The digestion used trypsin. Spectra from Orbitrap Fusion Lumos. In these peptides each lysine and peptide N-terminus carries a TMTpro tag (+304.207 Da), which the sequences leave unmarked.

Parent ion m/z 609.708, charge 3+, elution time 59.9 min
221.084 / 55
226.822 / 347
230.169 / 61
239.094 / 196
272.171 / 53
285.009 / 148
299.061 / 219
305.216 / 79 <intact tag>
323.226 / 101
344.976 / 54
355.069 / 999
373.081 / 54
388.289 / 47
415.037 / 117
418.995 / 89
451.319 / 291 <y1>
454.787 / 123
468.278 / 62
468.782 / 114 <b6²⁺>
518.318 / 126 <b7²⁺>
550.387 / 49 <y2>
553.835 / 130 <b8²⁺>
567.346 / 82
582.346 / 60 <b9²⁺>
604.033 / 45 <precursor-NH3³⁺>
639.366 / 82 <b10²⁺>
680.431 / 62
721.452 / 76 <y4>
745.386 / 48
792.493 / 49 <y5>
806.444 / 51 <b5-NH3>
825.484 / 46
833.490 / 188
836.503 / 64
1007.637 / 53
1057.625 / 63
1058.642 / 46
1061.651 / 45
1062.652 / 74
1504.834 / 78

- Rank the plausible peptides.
  RAFSGIVAGNVK
Certainty: 99%
Other possibilities: n/a

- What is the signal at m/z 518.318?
  The peak at m/z 518.318 belongs to b7²⁺, i.e. the first 7 residues (RAFSGIV), charge 2+.

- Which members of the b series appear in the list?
  b6, b7, b8, b9 and b10.